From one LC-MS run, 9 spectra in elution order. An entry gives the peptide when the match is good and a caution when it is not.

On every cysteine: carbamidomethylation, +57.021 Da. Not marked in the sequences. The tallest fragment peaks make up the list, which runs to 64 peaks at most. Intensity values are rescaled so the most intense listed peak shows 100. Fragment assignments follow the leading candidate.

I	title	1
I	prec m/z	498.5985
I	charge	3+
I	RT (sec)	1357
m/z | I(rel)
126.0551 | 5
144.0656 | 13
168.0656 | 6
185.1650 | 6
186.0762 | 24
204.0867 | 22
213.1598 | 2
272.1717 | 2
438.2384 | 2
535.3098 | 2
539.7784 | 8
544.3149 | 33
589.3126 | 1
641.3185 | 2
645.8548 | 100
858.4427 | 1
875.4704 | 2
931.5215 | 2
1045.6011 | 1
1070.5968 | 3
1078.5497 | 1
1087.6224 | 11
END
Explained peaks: no ion series assigned
Candidate sequences: none found

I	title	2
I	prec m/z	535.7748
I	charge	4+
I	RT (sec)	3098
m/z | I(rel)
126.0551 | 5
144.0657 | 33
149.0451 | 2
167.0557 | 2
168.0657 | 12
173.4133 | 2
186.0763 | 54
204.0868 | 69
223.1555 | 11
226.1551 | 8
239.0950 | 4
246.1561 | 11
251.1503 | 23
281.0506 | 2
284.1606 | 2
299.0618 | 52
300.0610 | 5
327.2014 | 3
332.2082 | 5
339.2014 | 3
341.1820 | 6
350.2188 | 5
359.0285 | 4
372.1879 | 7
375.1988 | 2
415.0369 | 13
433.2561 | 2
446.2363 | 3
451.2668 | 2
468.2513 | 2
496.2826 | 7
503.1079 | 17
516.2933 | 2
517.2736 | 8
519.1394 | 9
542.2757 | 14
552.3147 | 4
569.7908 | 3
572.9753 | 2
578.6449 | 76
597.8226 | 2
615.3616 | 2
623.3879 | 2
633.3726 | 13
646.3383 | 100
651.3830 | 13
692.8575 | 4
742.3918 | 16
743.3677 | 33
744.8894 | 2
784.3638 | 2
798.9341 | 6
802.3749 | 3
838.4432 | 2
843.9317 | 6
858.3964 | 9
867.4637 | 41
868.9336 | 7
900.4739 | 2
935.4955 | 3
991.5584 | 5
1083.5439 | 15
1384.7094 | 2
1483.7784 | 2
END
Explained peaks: no ion series assigned
Candidate sequences: none found

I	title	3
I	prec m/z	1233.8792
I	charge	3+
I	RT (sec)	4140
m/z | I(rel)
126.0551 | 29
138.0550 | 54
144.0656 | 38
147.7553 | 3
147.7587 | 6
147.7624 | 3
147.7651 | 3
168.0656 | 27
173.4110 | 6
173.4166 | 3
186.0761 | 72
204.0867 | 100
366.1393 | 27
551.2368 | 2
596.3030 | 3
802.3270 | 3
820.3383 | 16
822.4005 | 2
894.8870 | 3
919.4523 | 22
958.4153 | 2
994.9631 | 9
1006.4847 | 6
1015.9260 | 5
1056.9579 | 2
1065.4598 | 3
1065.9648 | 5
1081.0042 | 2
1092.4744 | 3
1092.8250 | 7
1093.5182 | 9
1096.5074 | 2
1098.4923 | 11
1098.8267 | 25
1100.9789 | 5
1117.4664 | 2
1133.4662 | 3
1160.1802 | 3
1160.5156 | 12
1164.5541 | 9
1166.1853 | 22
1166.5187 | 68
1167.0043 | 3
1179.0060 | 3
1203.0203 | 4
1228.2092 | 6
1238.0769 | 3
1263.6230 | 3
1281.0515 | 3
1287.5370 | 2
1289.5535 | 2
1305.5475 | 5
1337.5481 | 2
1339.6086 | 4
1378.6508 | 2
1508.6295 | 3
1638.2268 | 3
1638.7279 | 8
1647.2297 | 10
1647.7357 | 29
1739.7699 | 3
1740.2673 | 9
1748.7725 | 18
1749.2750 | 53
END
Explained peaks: 551.2368 b4 | 596.3030 y5 | 802.3270 b7-H2O | 820.3383 b7 | 822.4005 y7 | 919.4523 y8 | 994.9631 y19^2 | 1006.4847 y9 | 1093.5182 y10 | 1164.5541 y11 | 1228.2092 precursor-NH3^3 | 1263.6230 y12 | 1378.6508 y13
Candidate sequences:
* EFHHGPDPT[+203.0794]DT[+203.0794]APGEQAQDVASSPPESSFQK	outside chance
* EFHHGPDPTDTAPGEQAQDVAS[+203.0794]S[+203.0794]PPESSFQK	outside chance

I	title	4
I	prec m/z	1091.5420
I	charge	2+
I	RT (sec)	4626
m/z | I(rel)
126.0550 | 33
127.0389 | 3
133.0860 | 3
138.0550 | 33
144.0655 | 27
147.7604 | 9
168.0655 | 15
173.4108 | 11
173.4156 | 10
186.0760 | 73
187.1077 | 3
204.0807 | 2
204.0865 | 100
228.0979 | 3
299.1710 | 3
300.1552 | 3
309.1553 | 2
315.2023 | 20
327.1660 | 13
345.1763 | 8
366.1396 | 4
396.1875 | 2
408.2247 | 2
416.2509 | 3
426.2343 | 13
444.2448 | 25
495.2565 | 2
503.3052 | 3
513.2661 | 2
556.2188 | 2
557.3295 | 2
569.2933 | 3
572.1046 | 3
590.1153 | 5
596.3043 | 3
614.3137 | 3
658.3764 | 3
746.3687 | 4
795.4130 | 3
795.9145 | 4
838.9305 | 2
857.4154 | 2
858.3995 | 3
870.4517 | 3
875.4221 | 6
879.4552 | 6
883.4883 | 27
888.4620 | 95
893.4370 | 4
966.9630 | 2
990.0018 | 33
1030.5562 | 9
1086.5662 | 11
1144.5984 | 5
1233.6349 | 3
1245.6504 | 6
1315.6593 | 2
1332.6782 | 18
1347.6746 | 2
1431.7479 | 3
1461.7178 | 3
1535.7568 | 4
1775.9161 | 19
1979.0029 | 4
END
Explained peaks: no ion series assigned
Candidate sequences: no reliable match

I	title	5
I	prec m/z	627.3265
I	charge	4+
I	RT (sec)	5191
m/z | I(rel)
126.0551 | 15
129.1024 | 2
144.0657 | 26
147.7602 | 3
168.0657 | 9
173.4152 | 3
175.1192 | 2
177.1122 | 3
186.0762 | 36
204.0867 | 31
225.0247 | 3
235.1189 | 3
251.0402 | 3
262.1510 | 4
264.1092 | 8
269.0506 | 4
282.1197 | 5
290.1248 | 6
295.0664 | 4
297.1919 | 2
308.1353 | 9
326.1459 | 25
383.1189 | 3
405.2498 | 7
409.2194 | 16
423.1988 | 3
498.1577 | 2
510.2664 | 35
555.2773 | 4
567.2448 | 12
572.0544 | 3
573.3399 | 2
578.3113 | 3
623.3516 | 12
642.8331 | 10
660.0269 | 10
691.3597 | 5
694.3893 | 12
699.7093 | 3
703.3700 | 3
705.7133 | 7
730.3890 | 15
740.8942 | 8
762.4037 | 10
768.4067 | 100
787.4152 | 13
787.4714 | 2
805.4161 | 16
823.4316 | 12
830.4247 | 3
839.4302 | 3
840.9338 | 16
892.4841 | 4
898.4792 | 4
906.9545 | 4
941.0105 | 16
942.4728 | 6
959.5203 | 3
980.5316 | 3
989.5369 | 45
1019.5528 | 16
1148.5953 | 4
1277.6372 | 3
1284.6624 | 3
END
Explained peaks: 175.1192 y1 | 262.1510 y2 | 297.1919 int PAK | 405.2498 int PPPL | 409.2194 y3 | 510.2664 y4 | 555.2773 int PAKEE | 573.3399 int PPPLPA | 623.3516 y5 | 660.0269 y18^3 | 694.3893 y6 | 703.3700 y12^2 | 705.7133 y19^3 | 787.4152 y14^2 | 805.4161 y7-H2O | 823.4316 y7 | 892.4841 y16^2 | 906.9545 b15^2 | 941.0105 y17^2 | 942.4728 b16^2 | 980.5316 y18-H2O^2 | 989.5369 y18^2 | 1019.5528 y9 | 1148.5953 y10 | 1277.6372 y11
Candidate sequences:
* ST[+203.0794]HPPPLPAKEEPVEALTFSR	outside chance
* S[+203.0794]THPPPLPAKEEPVEALTFSR	outside chance

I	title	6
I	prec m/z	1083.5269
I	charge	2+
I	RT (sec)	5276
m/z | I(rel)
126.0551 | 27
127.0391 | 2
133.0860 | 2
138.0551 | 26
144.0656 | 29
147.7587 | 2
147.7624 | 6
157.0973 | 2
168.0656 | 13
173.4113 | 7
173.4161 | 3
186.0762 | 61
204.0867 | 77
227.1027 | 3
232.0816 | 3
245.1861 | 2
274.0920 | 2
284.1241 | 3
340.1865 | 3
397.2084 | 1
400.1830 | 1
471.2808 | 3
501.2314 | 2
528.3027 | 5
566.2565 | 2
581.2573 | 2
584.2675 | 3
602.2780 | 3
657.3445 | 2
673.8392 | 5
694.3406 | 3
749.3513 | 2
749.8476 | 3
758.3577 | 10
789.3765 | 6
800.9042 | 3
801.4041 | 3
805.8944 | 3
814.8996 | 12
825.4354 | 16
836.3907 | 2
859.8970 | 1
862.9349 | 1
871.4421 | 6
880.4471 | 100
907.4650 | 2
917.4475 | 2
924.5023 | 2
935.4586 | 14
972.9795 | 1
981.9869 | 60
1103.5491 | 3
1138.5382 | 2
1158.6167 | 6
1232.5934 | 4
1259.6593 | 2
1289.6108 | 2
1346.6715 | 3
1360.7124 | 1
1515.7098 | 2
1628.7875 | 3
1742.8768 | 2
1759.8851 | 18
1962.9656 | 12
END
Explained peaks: 245.1861 y2 | 471.2808 y4 | 528.3027 y5 | 657.3445 y6 | 825.4354 y8 | 924.5023 y9 | 1158.6167 y11 | 1259.6593 y12 | 1360.7124 y13
Candidate sequences:
* S[+203.0794]PT[+203.0794]NTTPHVPAEGPELI	outside chance
* SPT[+203.0794]N[+203.0794]TTPHVPAEGPELI	outside chance
* S[+203.0794]PTN[+203.0794]TTPHVPAEGPELI	outside chance

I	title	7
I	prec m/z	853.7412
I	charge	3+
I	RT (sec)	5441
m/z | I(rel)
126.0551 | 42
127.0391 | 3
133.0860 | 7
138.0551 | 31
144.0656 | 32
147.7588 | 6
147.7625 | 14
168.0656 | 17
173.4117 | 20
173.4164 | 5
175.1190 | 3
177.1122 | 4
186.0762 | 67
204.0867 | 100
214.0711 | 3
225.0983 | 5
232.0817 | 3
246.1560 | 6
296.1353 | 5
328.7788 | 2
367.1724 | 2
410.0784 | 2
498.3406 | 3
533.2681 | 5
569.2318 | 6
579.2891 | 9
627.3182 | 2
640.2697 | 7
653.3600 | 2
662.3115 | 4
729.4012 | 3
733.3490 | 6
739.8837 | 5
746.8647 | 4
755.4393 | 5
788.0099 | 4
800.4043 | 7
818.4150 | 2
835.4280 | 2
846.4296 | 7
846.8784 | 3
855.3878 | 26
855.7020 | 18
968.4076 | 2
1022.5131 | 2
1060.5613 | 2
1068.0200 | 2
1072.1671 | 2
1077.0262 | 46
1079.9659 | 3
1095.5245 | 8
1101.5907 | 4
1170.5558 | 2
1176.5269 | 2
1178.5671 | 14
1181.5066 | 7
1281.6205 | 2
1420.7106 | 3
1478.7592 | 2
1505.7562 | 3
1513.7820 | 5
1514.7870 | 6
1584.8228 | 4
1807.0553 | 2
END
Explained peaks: 175.1190 y1 | 225.0983 b2 | 246.1560 y2 | 296.1353 b3 | 367.1724 b4 | 533.2681 y5 | 569.2318 b6 | 640.2697 b7 | 662.3115 y6 | 733.3490 y7 | 846.4296 y8
Candidate sequences:
* SHAASDAPEN[+203.0794]LT[+203.0794]LLAETADAR	outside chance

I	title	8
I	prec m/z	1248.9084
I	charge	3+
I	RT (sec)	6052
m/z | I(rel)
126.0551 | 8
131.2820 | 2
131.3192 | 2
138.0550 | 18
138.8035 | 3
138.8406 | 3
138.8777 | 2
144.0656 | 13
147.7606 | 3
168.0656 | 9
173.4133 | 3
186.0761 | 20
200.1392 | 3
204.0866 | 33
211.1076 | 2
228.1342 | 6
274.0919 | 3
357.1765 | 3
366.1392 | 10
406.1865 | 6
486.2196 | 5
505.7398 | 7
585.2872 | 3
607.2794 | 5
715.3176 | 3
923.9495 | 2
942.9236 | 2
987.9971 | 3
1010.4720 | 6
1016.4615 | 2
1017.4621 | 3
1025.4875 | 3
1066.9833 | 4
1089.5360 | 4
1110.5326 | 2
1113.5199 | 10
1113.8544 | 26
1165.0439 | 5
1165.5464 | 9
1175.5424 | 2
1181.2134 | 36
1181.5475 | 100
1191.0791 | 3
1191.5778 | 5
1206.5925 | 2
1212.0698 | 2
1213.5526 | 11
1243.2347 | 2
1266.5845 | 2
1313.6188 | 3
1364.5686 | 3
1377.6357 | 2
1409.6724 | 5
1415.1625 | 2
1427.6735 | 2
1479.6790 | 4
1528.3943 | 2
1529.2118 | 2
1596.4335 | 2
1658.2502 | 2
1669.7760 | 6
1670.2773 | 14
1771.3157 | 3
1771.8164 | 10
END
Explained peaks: 200.1392 a2 | 211.1076 b2-NH3 | 228.1342 b2 | 357.1765 b3 | 406.1865 y3 | 486.2196 b4 | 585.2872 b5 | 607.2794 y9^2 | 715.3176 y6 | 942.9236 b16^2 | 1016.4615 b17^2 | 1191.0791 y18^2 | 1191.5778 y18^2+i | 1213.5526 y9 | 1243.2347 precursor-NH3^3 | 1266.5845 b20^2 | 1364.5686 b11 | 1409.6724 y11 | 1670.2773 b26^2
Candidate sequences:
* NLEEVEFCVEDKPGTHFT[+203.0794]PVPPT[+203.0794]PPDACR	uncertain

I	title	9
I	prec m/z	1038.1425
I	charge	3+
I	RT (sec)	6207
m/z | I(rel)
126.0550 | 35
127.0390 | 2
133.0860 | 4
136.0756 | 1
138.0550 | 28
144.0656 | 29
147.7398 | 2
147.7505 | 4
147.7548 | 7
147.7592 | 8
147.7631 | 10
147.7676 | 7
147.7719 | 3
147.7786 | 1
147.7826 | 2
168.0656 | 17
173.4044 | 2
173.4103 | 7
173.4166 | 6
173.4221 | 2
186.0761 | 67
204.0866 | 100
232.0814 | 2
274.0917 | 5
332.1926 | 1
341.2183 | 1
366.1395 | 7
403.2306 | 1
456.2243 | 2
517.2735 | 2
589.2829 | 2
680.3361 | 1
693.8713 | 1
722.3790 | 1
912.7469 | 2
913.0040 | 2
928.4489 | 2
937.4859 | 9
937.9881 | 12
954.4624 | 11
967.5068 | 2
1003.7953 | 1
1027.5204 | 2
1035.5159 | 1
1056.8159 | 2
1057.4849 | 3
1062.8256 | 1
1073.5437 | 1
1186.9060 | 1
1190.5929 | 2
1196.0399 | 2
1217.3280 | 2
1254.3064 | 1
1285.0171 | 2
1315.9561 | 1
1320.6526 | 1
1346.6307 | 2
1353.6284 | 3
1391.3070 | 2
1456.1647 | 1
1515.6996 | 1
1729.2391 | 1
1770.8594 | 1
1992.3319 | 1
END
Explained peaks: no ion series assigned
Candidate sequences: not identified

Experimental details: The sample is from Homo sapiens. The sample: strain: OVCAR-3; material: secretome (conditioned culture medium); genotype: COSMC knockout (SimpleCell); medium: RPMI 1640 with 10% fetal calf serum; health: ovarian cancer; extract: VVA lectin weak affinity chromatography Tn-glycopeptide enrichment. For digestion, trypsin was used. Data were collected with HCD fragmentation on Orbitrap Fusion.